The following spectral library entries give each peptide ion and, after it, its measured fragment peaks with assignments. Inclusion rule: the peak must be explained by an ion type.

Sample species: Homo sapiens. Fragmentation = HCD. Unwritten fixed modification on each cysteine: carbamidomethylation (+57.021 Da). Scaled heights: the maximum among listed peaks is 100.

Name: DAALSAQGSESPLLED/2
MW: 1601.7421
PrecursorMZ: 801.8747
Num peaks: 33
134.044 4 y1
187.071 9 b2
211.144 3 internal PL
215.138 7 internal LE-CO
243.133 28 internal LE
245.076 100 y2-H2O
258.108 54 b3
263.087 46 y2
324.227 4 internal PLL
371.191 27 b4
376.171 27 y3
440.212 4 b5-H2O
453.271 14 internal PLLE
458.223 12 b5
511.247 18 b6-H2O
529.262 12 b6
586.306 48 y5
639.306 4 b7-H2O
657.321 24 b7
673.340 20 y6
714.342 9 b8
912.409 11 b10-H2O
913.394 4 b10-NH3
930.415 12 b10
946.434 11 y9
999.426 17 b11-H2O
1017.443 37 b11
1074.495 7 y10
1209.575 9 b13-H2O
1227.575 44 b13
1232.552 14 y12
1322.658 10 b14-H2O
1340.666 24 b14
Confidence: secure, 99%

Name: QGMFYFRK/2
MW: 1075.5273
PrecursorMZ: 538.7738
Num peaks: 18
120.081 13 Imm-F
129.103 2 y1-H2O
130.087 2 y1-NH3
136.076 3 Imm-Y
158.094 1 a2
168.078 3 b2-H2O
186.088 2 b2
300.098 2 b3-NH3
317.128 3 b3
380.714 3 y5^2
450.284 12 y3
465.720 7 b7^2
529.768 52 p-H2O^2
530.263 100 p-NH3^2
613.345 12 y4
760.420 10 y5
891.459 6 y6
948.475 6 y7
Confidence: secure, 99%

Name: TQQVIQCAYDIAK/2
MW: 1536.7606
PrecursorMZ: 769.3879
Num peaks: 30
129.102 11 y1-H2O
130.086 7 y1-NH3
136.076 8 Imm-Y
147.113 20 y1
200.139 100 y2-H2O
212.102 8 b2-H2O
218.150 21 y2
228.134 31 internal QV
230.113 66 b2
242.150 9 internal IQ
257.125 14 internal QQ
289.096 5 internal QC
331.234 11 y3
341.145 9 b3-NH3
356.192 9 internal QQV
358.172 54 b3
360.133 8 internal QCA
446.260 17 y4
457.240 18 b4
510.165 21 internal CAYD
609.326 22 y5
680.362 15 y6
840.392 33 y7
950.439 6 y8-H2O
951.424 19 y8-NH3
968.451 24 y8
1081.534 47 y9
1180.600 19 y10
1291.635 11 y11-NH3
1308.660 15 y11
Confidence: secure, 99%